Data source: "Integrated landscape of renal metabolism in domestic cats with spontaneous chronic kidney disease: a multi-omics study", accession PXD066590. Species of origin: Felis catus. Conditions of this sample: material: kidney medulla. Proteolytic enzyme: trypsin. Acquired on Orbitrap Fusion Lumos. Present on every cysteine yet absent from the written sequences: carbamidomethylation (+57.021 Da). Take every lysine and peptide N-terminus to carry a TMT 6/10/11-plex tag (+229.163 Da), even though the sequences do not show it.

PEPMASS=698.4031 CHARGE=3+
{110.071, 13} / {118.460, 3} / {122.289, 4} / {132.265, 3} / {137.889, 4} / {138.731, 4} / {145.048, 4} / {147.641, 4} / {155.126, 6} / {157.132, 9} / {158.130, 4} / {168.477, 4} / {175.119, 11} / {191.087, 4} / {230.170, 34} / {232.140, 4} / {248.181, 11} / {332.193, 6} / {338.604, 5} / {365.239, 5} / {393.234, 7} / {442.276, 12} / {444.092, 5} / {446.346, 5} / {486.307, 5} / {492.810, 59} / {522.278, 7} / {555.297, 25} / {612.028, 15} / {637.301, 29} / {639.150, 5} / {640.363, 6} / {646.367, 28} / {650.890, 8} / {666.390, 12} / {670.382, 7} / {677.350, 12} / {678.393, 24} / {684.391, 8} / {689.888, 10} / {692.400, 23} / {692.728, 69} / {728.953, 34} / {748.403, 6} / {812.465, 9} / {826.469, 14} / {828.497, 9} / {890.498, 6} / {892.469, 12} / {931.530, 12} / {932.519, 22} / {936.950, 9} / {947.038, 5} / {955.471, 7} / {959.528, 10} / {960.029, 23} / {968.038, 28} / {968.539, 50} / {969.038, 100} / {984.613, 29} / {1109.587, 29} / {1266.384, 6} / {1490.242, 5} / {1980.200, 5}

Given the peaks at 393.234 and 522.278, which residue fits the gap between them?
Subtraction gives 129.044, which matches the residue mass of glutamate (E) (129.043).

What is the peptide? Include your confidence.
YEDKDGKQPIGR
ID confidence: 0.99

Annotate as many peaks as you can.
mz,ion
692.728,parent-NH3^3
492.810,y7^2
728.953,y9^2
230.170,cleaved tag
637.301,b3
984.613,y7
1109.587,b5
555.297,b5^2
692.400,parent-H2O^3
826.469,b8^2
442.276,y4
931.530,b10^2
175.119,y1
393.234,b1
522.278,b2
486.307,y9^3
365.239,a1
232.140,y2